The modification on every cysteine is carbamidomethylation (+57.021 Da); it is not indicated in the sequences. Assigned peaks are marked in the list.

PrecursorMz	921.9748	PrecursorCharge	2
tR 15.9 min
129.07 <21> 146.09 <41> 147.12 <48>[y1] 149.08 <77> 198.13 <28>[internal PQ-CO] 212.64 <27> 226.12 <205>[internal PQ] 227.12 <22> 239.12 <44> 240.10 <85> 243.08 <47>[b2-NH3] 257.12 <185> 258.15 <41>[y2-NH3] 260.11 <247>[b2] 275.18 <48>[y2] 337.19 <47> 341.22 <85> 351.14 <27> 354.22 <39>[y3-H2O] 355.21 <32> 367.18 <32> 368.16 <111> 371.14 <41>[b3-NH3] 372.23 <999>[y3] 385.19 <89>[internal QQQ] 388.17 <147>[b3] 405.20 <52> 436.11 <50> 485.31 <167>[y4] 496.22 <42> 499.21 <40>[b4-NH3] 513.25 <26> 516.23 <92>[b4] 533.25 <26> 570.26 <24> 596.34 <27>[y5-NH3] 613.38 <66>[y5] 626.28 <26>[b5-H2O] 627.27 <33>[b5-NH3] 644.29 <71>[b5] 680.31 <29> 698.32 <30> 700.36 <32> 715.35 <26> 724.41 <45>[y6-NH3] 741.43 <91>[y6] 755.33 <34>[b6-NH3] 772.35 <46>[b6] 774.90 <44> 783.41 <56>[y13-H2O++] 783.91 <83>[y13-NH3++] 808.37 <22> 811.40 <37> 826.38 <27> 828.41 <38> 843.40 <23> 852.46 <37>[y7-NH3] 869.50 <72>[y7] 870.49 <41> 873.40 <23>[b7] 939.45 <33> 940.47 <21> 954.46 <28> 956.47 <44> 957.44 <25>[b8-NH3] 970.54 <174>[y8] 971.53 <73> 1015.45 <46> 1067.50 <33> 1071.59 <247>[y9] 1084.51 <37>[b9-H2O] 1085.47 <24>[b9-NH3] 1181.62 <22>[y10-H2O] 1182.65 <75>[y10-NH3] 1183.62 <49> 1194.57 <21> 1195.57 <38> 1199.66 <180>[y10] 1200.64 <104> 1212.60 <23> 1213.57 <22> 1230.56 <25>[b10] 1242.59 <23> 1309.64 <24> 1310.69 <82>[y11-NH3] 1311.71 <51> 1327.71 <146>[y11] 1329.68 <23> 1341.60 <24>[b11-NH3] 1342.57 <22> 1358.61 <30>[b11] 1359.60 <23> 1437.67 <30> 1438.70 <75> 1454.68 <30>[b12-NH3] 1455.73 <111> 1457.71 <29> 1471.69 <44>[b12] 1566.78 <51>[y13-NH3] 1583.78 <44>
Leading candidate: MQQQQQTTQQQLPQK
Est. probability: 99%
Monoisotopic mass: 1841.9054 Da; Precursor mass error: +16.1 ppm; Organism: Homo sapiens

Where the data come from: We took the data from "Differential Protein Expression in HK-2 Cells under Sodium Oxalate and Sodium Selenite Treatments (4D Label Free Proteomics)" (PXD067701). The biological material was derived from Homo sapiens. Conditions of this sample: strain: HK-2; material: cells; treatment: sodium oxalate. Digestion of the proteins employed trypsin. These are HCD spectra acquired on Q Exactive.